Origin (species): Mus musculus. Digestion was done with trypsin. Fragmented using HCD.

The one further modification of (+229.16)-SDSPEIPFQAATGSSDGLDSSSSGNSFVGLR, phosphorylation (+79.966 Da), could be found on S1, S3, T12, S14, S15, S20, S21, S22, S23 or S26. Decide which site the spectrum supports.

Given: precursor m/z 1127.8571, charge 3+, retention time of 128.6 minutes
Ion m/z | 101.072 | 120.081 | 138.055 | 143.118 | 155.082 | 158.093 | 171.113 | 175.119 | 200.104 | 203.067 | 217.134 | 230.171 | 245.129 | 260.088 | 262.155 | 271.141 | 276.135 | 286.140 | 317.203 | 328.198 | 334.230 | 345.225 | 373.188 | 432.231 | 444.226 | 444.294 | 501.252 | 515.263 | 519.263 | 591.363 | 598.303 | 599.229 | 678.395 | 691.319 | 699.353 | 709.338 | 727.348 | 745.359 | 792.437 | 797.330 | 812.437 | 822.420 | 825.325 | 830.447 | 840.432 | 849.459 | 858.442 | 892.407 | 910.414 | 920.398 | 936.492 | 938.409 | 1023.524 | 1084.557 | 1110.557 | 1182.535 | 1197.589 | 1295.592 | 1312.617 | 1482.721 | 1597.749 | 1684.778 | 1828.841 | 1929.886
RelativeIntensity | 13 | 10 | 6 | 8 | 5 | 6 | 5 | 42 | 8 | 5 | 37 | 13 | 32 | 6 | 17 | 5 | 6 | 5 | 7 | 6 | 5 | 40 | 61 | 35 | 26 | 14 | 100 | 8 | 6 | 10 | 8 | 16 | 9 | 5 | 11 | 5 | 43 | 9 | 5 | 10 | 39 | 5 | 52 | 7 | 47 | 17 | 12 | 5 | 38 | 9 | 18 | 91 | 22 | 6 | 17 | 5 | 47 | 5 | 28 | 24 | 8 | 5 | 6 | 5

Modification at S3 explains b1 at 317.203 and b2 at 432.231; modification at S1 does not. Modification at S3 explains b3 at 599.229, b5 at 825.325 and b6 at 938.409; modification at T12 does not. Putting the modification on S3 matches b3 at 599.229, b5 at 825.325 and b6 at 938.409; putting it on S14 does not. Site assignment: S3 ((+229.16)-SDS(+79.97)PEIPFQAATGSSDGLDSSSSGNSFVGLR).

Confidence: 99%
Peak identities: 175.119 = y1 +R; 345.225 = y3 +GL; 444.294 = y4 +V; 591.363 = y5 +F; 678.395 = y6 +S; 792.437 = y7 +N; 849.459 = y8 +G; 936.492 = y9 +S; 1023.524 = y10 +S; 1110.557 = y11 +S; 1197.589 = y12 +S; 1312.617 = y13 +D; 1482.721 = y15 +GL; 1597.749 = y16 +D; 1684.778 = y17 +S; 1828.841 = y19 +GS; 1929.886 = y20 +T; 317.203 = b1 +(+229.16)-S; 432.231 = b2 +D; 599.229 = b3 +S(+79.97); 825.325 = b5 +PE; 938.409 = b6 +I; 1182.535 = b8 +PF; 158.093 = y1-17; 328.198 = y3-17; 1295.592 = y13-17; 501.252 = b3-98; 598.303 = b4-98; 727.348 = b5-98; 840.432 = b6-98; 920.398 = b6-18; 1084.557 = b8-98; 797.330 = a5; 910.414 = a6; 143.118 = internal GL-28; 171.113 = internal GL; 200.104 = internal QA; 203.067 = internal SD; 217.134 = internal PF-28; 245.129 = internal PF; 260.088 = internal SDG; 271.141 = internal QAA; 276.135 = internal FQ; 286.140 = internal DGL; 373.188 = internal PFQ; 444.226 = internal PFQA; 515.263 = internal PFQAA; 101.072 = imm(Q); 120.081 = imm(F); 230.171 = cleaved tag